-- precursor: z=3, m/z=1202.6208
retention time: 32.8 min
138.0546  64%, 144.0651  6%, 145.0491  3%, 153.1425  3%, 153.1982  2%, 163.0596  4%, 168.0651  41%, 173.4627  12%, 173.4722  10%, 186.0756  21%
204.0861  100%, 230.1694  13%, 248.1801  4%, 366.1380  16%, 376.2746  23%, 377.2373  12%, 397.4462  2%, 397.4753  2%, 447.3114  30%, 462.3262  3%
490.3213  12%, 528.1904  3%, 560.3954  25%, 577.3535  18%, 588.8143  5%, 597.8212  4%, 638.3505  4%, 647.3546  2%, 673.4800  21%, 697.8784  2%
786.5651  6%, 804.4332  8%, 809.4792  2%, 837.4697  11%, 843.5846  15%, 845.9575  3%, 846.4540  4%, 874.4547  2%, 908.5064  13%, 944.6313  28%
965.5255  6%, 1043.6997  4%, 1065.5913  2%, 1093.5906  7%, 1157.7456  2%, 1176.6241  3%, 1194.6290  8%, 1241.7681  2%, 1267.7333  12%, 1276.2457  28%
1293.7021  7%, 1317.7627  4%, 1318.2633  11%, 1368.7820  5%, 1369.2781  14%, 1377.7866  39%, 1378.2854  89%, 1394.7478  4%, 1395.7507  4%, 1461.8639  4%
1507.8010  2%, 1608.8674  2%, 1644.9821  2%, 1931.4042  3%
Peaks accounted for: 376.2746 (y1) | 447.3114 (y2) | 560.3954 (y3) | 673.4800 (y4) | 786.5651 (y5) | 843.5846 (y6) | 944.6313 (y7) | 1043.6997 (y8) | 1157.7456 (y9) | 377.2373 (b1) | 490.3213 (b2) | 577.3535 (b3) | 837.4697 (b5) | 908.5064 (b6) | 965.5255 (b7) | 1093.5906 (b8) | 1194.6290 (b9) | 1293.7021 (b10) | 1394.7478 (b11) | 1241.7681 (y10-NH3) | 1176.6241 (b9-H2O) | 462.3262 (a2) | 809.4792 (a5) | 1065.5913 (a8) | 138.0546 (HexNAc fragment) | 144.0651 (HexNAc fragment) | 168.0651 (HexNAc-2H2O) | 186.0756 (HexNAc-H2O) | 204.0861 (HexNAc) | 366.1380 (HexHexNAc) | 528.1904 (Hex2HexNAc) | 1276.2457 (Y0^2+) | 1377.7866 (Y1^2+) | 230.1694 (intact tag) | 1378.2854 (Y1^2+ isotope) | 1395.7507 (b11 isotope)
Proposed sequence: (tmt)-FISPYAGQTVTN(HexNAc2Hex4)VTGLLIAK(tmt), 90%
Modified residues: a TMT 6/10/11-plex tag on the N-terminus, an N-glycan of composition HexNAc2Hex4 on N12 and a TMT 6/10/11-plex tag on K20
Chemical formula: C153[13C]8H263N27[15N]2O62
Mass error: -3.4 ppm
Intensity explained: 83%
Cleavages seen: 18 of 19
Protein match: Endonuclease/exonuclease/phosphatase domain-containing protein (CTHT_0064350, G0SEN2)
Protein positions: 32-51
Taxon: Chaetomium thermophilum
Neutral mass: 3604.841 Da
Order not shown by the fragments: P4-Y5

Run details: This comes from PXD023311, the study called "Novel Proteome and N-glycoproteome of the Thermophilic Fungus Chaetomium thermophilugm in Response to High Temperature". Species of origin: Thermochaetoides thermophila. Sample conditions: strain: CGMCC 3.17990; material: mycelium; medium: CCM medium; time: 3 days growth; temperature: 30, 50 and 55 °C mixed in one TMT set; fraction: 16. Cleavage enzyme: trypsin. Tandem mass spectra were obtained on Q Exactive Plus by means of HCD fragmentation.